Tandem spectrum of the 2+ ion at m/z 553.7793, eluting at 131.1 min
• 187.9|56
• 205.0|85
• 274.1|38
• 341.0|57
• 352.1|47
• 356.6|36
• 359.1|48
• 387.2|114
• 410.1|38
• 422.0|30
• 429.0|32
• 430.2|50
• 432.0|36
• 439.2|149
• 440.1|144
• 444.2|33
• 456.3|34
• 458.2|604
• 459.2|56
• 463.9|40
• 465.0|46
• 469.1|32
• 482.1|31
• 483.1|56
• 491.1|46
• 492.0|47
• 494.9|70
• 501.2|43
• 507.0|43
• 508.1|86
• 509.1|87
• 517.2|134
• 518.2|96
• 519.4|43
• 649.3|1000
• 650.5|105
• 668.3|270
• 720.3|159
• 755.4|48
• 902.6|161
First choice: DTGLAPISFW - confident, 99%
Modifications: none
Molecular formula: C53H75N11O15
Calculated mass: 1105.5444 Da
Precursor error: -0.3 ppm
Bond coverage: 6 of 9
Organism: Schizosaccharomyces pombe
Fragment ions:
• 187.9|56 <?>
• 205.0|85 <y1>
• 274.1|38 <b3>
• 341.0|57 <?>
• 352.1|47 <y2>
• 356.6|36 <?>
• 359.1|48 <a4>
• 387.2|114 <b4>
• 410.1|38 <?>
• 422.0|30 <?>
• 429.0|32 <?>
• 430.2|50 <a5>
• 432.0|36 <?>
• 439.2|149 <y3>
• 440.1|144 <?>
• 444.2|33 <?>
• 456.3|34 <?>
• 458.2|604 <b5>
• 459.2|56 <b5 M+1>
• 463.9|40 <?>
• 465.0|46 <?>
• 469.1|32 <?>
• 482.1|31 <?>
• 483.1|56 <?>
• 491.1|46 <?>
• 492.0|47 <?>
• 494.9|70 <?>
• 501.2|43 <?>
• 507.0|43 <?>
• 508.1|86 <?>
• 509.1|87 <?>
• 517.2|134 <?>
• 518.2|96 <?>
• 519.4|43 <?>
• 649.3|1000 <y5>
• 650.5|105 <?>
• 668.3|270 <b7>
• 720.3|159 <y6>
• 755.4|48 <b8>
• 902.6|161 <b9>

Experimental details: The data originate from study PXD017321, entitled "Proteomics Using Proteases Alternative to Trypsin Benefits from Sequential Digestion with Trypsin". The biological source of the sample is Schizosaccharomyces pombe OY26. The sample: strain: oy26; material: whole cell lysate; extract: in-gel digest with AspN. Peptides were generated by digestion with Asp-N. Recorded with CID fragmentation (instrument: LTQ Orbitrap Elite). Expect fragment mass errors of up to 0.5 m/z.